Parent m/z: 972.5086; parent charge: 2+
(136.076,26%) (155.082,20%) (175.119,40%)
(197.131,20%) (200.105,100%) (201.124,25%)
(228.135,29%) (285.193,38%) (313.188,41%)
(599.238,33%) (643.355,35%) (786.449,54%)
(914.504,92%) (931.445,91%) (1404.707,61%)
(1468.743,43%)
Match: GAALVQM[Oxidation]EDVQQAEAVIR
Posterior probability: 90%
Mods: oxidation on M7 | Precursor error: +12.6 ppm | Bond coverage: 6 of 17 | Protein match: RRM domain-containing protein (DDB_G0275365, Q553T2) | Protein positions: 410-427 | Protein's organism: Dictyostelium discoideum | Precursor neutral mass: 1943.003 Da | Order taken from the database: G1-A3, V5-Q6, M7-V10, Q12-I17
Peak labels: 175.119 (y1), 200.105 (b3), 228.135 (VQ internal), 285.193 (a4), 313.188 (b4), 786.449 (y7), 914.504 (y8), 1404.707 (y12), 1468.743 (y13-CH4SO)

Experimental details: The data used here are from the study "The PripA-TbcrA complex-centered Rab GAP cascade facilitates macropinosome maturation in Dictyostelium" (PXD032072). The analysed material came from Dictyostelium discoideum. The study identifies the PripA-TbcrA complex acting as a Rab GAP cascade during macropinosome maturation in Dictyostelium. Proteins bound to PripA-GFP were pulled down with anti-GFP beads, separated by SDS-PAGE, and each lane was cut into three slices for LC-MS/MS. Proteolytic enzyme: trypsin. Fragmentation: HCD; instrument: Q Exactive.